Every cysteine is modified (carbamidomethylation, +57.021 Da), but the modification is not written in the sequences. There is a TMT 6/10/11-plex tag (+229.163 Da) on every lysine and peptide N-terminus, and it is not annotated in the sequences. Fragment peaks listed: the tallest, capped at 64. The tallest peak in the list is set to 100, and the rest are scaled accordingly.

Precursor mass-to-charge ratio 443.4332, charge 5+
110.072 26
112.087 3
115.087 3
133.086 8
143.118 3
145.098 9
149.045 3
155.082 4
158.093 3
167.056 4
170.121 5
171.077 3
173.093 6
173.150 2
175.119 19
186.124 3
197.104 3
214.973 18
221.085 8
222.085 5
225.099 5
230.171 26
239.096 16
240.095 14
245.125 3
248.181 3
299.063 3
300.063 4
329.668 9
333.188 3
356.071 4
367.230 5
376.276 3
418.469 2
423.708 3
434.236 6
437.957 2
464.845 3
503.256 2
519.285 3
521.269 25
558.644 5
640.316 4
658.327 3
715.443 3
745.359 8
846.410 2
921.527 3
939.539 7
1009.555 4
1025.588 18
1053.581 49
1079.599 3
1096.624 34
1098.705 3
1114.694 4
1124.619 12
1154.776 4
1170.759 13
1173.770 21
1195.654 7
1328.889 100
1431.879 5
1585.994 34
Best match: HAFRPTNAATATSHSTASR
Match confidence: 0.99
Chemical formula: C90[13C]4H150N31[15N]O30 | Monoisotopic mass: 2212.1300 Da | Precursor mass error: -0.2 ppm | Intensity explained: 45% | Bond coverage: 12 of 18 | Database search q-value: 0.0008 | Source protein: Pleckstrin homology domain-containing family A member 1 (PLEKHA1, Q9HB21) | Species: Homo sapiens | Neutral mass: 2212.130 Da | Order not shown by the fragments: A2-T6, T10-A11, A17-S18
Fragment annotation: 110.072 -> imm H; 112.087 -> imm R-NH3; 158.093 -> y1-NH3+; 175.119 -> y1+; 230.171 -> intact tag; 245.125 -> y2-NH3+; 329.668 -> y6++; 333.188 -> y3+; 367.230 -> b1+; 423.708 -> y8++; 434.236 -> y4+; 503.256 -> y5-H2O+; 521.269 -> y5+; 640.316 -> y6-H2O+; 658.327 -> y6+; 745.359 -> y7+; 846.410 -> y8+; 921.527 -> b6-H2O+; 939.539 -> b6+; 1025.588 -> a7+; 1053.581 -> b7+; 1096.624 -> a8+; 1124.619 -> b8+; 1195.654 -> b9+

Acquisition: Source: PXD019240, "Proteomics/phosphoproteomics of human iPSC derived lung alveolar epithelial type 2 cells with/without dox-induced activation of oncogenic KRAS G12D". The sample was prepared from Homo sapiens. The sample: strain: iPSC line with NKX2-1 GFP and SFTPC tdTomato reporters; material: iPSC-derived alveolar epithelial type 2 cells; genotype: doxycycline-inducible KRAS G12D in AAVS1; extract: whole proteome; tmt mix: doxycycline vs vehicle. The proteins had been digested by trypsin. Acquisition instrument: Q Exactive HF-X. Fragment peaks have been charge-reduced to 1+ wherever their charge could be determined.